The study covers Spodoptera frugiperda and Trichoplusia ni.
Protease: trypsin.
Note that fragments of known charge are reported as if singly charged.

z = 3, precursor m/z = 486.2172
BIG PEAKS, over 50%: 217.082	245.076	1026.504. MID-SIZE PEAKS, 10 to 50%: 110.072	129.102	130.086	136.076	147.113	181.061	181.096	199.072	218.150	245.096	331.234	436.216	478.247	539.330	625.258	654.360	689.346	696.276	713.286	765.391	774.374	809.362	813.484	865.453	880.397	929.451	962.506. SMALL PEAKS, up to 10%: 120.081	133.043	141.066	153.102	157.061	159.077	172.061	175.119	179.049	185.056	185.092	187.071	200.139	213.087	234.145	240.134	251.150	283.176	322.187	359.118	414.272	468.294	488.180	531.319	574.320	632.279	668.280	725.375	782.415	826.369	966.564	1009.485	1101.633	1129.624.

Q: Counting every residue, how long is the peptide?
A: 13 residues long.

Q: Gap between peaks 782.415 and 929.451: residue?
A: Observed difference: 147.036. Matching residue: methionine (M) with oxidation. Residue mass: 147.035.

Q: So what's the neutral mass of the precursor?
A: From (m/z − 1.00728) × 3 we get 1455.630 Da.

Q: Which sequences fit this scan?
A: DEADPM(+15.99)QDAHLAK
Confidence in the match: 0.99
Competing matches: none

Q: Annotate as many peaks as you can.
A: {"imm. H": 110.072, "y1-18": 129.102, "y1-17": 130.086, "y1": 147.113, "internal AD-28": 159.077, "internal DP-28": 185.092, "internal AD": 187.071, "y2-18": 200.139, "internal DP": 213.087, "a2": 217.082, "y2": 218.150, "b2": 245.076, "internal PM(+15.99)": 245.096, "internal HL": 251.150, "internal AHL": 322.187, "y3": 331.234, "y4": 468.294, "internal DPM(+15.99)Q": 488.180, "y5": 539.330, "y6": 654.360, "internal PM(+15.99)QDAH": 696.276, "y7-17": 765.391, "y7": 782.415, "y8-64": 865.453, "y8": 929.451, "y9-64": 962.506, "y9-17": 1009.485, "y9": 1026.504}

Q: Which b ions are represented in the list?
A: b2.

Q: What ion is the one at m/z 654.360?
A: Peak at m/z 654.360, assigned y6: the last 6 residues (DAHLAK), charge 1+.